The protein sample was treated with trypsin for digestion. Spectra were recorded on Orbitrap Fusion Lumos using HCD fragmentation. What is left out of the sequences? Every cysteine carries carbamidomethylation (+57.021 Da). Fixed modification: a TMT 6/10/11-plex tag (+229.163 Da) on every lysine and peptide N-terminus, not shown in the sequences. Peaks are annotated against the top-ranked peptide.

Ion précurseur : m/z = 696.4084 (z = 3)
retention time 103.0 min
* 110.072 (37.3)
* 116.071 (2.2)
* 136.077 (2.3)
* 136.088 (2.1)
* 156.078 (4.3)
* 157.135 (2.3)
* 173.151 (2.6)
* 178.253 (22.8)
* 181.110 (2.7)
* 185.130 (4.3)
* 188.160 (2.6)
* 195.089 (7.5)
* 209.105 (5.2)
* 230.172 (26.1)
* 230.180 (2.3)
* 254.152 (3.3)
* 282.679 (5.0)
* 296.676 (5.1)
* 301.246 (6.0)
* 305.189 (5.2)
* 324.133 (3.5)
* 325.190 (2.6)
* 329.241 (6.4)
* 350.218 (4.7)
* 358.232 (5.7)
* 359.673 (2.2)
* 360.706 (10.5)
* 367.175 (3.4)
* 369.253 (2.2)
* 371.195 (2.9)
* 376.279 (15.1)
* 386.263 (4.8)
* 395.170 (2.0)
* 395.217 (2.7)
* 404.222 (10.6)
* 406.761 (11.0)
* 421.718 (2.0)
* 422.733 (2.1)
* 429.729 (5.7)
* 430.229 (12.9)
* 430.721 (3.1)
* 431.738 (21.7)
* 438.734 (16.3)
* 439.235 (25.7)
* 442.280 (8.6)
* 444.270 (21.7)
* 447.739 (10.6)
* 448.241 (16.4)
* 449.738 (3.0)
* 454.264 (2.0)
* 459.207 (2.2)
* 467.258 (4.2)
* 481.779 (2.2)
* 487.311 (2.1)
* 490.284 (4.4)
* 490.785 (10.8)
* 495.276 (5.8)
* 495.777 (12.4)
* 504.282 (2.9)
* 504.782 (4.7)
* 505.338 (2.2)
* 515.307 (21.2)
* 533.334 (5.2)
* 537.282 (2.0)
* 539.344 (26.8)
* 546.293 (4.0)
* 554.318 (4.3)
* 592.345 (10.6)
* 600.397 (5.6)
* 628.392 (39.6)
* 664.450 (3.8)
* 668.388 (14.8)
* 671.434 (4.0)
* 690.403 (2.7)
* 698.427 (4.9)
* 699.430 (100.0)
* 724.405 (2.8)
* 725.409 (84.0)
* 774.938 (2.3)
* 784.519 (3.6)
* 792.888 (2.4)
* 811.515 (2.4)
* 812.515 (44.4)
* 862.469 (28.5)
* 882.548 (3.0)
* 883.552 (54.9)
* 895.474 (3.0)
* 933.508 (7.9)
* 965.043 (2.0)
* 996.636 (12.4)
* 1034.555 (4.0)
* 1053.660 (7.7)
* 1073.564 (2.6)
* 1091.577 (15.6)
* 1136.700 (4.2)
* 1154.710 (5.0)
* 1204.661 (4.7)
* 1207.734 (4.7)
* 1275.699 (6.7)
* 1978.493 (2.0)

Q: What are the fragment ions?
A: 376.279: y1 +K, 539.344: y2 +Y, 668.388: y3 +Q[Deamidated], 725.409: y4 +G, 862.469: y5 +H, 431.738: y5^2, 933.508: y6 +A, 467.258: y6^2, 1034.555: y7 +T, 1091.577: y8 +G, 546.293: y8^2, 1204.661: y9 +I, 1275.699: y10 +A, 329.241: b1 +V, 444.270: b2 +D, 515.307: b3 +A, 628.392: b4 +L, 699.430: b5 +A, 812.515: b6 +I, 883.552: b7 +A, 996.636: b8 +I, 1053.660: b9 +G, 1154.710: b10 +T, 774.938: b14^2, 1073.564: y8-H2O, 537.282: y8-H2O^2, 1136.700: b10-H2O, 1207.734: b11-H2O, 301.246: a1, 487.311: a3, 600.397: a4, 671.434: a5, 784.519: a6, 690.403: precursor-H2O^3, 157.135: int AL-CO, 181.110: int AH-CO, 185.130: int AL, 195.089: int HG, 209.105: int AH, 324.133: int HGQ[Deamidated], 367.175: int GTAH, 369.253: int ALAI, 371.195: int DALA, 395.170: int AHGQ[Deamidated], 110.072: imm(H), 136.077: imm(Y), 230.172: cleaved tag

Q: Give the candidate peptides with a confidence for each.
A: VDALAIAIGTAHGQ[Deamidated]YK, 0.99

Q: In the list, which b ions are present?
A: b1, b2, b3, b4, b5, b6, b7, b8, b9, b10 and b14.

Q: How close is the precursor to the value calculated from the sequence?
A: The calculated m/z is 696.4016, so the error is +9.8 ppm.

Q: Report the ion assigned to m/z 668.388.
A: The signal at m/z 668.388 corresponds to y3, namely the last 3 residues (QYK), charge 1+.